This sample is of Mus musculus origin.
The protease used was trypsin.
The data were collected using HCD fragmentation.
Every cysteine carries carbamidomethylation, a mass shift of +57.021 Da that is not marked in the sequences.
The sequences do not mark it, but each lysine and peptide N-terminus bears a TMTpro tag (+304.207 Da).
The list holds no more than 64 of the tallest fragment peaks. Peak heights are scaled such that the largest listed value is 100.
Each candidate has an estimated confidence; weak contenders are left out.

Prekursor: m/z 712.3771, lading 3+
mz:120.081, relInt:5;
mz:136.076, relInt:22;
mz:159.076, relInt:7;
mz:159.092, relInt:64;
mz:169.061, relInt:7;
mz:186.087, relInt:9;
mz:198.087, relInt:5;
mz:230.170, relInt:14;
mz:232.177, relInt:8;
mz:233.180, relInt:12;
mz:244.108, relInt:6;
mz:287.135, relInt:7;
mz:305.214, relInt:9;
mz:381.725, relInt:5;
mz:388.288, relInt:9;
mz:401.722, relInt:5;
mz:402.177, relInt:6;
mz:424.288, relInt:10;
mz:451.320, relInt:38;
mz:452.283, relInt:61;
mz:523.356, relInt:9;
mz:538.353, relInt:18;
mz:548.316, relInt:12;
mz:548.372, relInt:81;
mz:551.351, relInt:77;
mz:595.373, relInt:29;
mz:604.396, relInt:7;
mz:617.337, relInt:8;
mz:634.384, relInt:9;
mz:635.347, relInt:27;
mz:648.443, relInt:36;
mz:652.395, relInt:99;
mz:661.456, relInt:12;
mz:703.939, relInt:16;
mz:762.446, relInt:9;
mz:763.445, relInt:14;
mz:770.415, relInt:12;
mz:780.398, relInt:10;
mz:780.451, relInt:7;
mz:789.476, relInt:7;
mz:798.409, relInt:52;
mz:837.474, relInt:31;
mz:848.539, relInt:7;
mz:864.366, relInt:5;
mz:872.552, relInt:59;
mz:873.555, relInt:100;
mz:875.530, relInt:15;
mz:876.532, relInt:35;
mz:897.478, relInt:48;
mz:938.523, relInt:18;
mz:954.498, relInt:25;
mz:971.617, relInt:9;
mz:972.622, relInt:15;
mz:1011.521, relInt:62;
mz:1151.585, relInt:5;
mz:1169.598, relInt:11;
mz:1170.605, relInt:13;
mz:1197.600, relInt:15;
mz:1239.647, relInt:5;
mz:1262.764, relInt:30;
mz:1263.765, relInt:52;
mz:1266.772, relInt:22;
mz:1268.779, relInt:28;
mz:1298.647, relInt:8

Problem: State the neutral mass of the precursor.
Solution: Computed: 2134.109 Da. Method: (m/z − 1.00728) × 3.

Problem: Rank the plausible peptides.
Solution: GWSYVGGWTGQGGSK (near certain, 99%)

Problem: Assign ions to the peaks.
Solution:
- 136.08: imm Y
- 159.08: TG internal
- 159.09: imm W
- 186.09: GQ internal
- 244.11: GW internal
- 287.14: TGQ internal
- 305.21: tag ion
- 381.73: y5-H2O++
- 402.18: GGWT internal
- 451.32: y1+
- 538.35: y2+
- 548.32: b2+
- 595.37: y3+
- 617.34: b3-H2O+
- 634.38: y4-H2O+
- 635.35: b3+
- 652.40: y4+
- 762.45: y5-H2O+
- 770.42: a4+
- 780.40: b4-H2O+
- 780.45: y5+
- 798.41: b4+
- 837.47: y6+
- 897.48: b5+
- 938.52: y7+
- 954.50: b6+
- 1011.52: b7+
- 1169.60: a8+
- 1170.61: a8+ iso1
- 1197.60: b8+
- 1298.65: b9+

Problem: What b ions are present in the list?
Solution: b2, b3, b4, b5, b6, b7, b8 and b9.

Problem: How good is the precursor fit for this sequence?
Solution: The expected m/z is 712.3770, making the error +0.1 ppm.

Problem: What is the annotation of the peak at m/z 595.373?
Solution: The signal at m/z 595.373 corresponds to y3+, namely the last 3 residues (GSK), charge 1+.